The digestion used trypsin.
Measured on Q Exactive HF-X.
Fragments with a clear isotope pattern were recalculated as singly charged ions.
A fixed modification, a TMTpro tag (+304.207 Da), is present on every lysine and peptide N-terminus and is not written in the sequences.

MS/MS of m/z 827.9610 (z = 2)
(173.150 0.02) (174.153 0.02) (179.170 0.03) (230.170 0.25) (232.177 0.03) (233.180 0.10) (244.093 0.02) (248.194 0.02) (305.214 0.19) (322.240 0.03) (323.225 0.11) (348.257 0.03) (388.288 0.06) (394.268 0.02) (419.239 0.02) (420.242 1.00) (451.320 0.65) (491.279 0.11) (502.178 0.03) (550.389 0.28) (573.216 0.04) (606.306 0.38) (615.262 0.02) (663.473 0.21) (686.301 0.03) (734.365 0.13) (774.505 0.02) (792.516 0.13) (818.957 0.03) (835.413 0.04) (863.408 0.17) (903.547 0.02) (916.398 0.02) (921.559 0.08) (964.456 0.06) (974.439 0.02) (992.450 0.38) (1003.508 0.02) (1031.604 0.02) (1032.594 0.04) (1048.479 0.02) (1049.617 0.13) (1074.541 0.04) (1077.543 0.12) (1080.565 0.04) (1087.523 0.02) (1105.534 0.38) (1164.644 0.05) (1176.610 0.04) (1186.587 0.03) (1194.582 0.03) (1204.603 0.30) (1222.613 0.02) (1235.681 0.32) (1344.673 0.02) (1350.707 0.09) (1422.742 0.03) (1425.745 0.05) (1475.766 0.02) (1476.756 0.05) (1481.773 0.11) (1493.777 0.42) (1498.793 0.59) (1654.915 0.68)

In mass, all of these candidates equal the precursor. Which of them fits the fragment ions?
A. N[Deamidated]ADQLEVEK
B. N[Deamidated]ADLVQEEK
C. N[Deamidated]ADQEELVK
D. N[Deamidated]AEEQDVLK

C

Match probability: 99%
Fragment ions:
b1+	420.242
precursor+	1654.915
y1+	451.320
b3+	606.306
b6+	992.450
b7+	1105.534
y8+	1235.681
b8+	1204.603
y2+	550.389
y3+	663.473
cleaved tag	305.214
b5+	863.408
y4+	792.516
y6+	1049.617
b4+	734.365
a7+	1077.543
b2+	491.279
y5+	921.559
a6+	964.456
y7+	1164.644
a5+	835.413
a8+	1176.610
y6-NH3+	1032.594
precursor-H2O++	818.957
internal DQEE	502.178
b8-H2O+	1186.587
y6-H2O+	1031.604
y5-H2O+	903.547
y4-H2O+	774.505
b6-H2O+	974.439
b7-H2O+	1087.523
internal DQ	244.093